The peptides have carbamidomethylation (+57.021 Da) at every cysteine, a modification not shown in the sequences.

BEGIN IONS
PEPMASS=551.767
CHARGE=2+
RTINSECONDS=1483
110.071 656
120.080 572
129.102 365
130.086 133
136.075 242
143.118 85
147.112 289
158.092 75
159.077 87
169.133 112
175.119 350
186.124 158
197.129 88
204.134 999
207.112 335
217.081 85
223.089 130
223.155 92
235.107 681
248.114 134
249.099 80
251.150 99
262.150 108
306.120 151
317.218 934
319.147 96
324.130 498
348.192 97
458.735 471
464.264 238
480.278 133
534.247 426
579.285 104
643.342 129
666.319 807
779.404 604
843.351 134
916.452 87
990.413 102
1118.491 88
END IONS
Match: GEHLSDAFAR [secure, 99%]
Modified residues: none; Chemical formula: C47H71N15O16; Calculated mass: 1101.5203 Da; Matched intensity: 43%; Bonds covered: 6 of 9; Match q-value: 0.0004; From protein: Glutathione S-transferase theta-1 (Gstt1, Q64471); Protein's organism: Mus musculus; Measured neutral mass: 1101.519 Da; Order not shown by the fragments: G1-E2, A7-A9
Annotation:
| m/z | ion |
|---|---|
| 175.119 | y1 |
| 464.264 | y4 |
| 579.285 | y5 |
| 666.319 | y6 |
| 779.404 | y7 |
| 458.735 | y8^2 |
| 324.130 | b3 |
| 158.092 | y1-NH3 |
| 306.120 | b3-H2O |
| 159.077 | a2 |
| 223.155 | int(HL-CO) |
| 251.150 | int(HL) |
| 110.071 | H immonium |
| 120.080 | F immonium |

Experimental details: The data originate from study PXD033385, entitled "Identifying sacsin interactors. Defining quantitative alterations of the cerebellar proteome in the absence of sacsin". Species in the dataset: Homo sapiens and Mus musculus. Conditions of this sample: strain: C57BL/6; material: cerebellum; genotype: wild type; extract: whole tissue lysate (8 M urea); method: Orbitrap Exploris 480. For digestion, trypsin was used. The fragments were produced by HCD.